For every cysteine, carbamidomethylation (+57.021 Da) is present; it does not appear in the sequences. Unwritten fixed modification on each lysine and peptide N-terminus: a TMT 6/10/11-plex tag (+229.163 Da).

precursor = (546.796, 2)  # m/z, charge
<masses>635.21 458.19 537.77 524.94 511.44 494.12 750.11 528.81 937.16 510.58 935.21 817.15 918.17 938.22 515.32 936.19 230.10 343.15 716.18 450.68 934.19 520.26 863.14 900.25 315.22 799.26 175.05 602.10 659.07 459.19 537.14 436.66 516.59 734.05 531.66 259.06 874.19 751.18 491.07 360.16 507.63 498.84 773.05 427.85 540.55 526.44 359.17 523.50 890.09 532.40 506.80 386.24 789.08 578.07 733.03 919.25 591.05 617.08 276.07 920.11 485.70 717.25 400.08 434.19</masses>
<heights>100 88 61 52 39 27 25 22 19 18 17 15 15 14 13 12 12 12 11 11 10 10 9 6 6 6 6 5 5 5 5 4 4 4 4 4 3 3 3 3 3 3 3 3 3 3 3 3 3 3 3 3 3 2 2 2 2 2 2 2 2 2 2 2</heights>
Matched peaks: 175.05 y1 +R, 276.07 y2 +T, 491.07 y5 +GGT, 578.07 y6 +S, 635.21 y7 +G, 750.11 y8 +D, 343.15 b1 +L, 458.19 b2 +D, 515.32 b3 +G, 602.10 b4 +S, 716.18 b6 +GG, 817.15 b7 +T, 918.17 b8 +T, 259.06 y2-NH3, 359.17 y3-H2O, 360.16 y3-NH3, 617.08 y7-H2O, 799.26 b7-H2O, 900.25 b8-H2O, 315.22 a1, 537.77 precursor-H2O(2+), 459.19 b2+i, 717.25 b6+i, 751.18 y8+i, 919.25 b8+i
Peptide: LDGSGGTTR
Probability correct: 0.99
Modified residues: only the fixed ones | Formula: C41[13C]4H78N13[15N]O17 | Calculated monoisotopic mass: 1091.5774 Da | Cleavages seen: 7 of 8 | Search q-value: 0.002 | From protein: Sodium/hydrogen exchanger 6 (Slc9a6, A1L3P4) | Organism: Mus musculus | Measured neutral mass: 1091.577 Da | Termini: one end was not made by the enzyme

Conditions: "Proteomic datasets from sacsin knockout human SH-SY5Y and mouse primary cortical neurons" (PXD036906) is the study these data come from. Sample source (organism): Mus musculus. Digest: trypsin. Fragmented using CID. Fragment masses are of low resolution, good to about 0.5 m/z.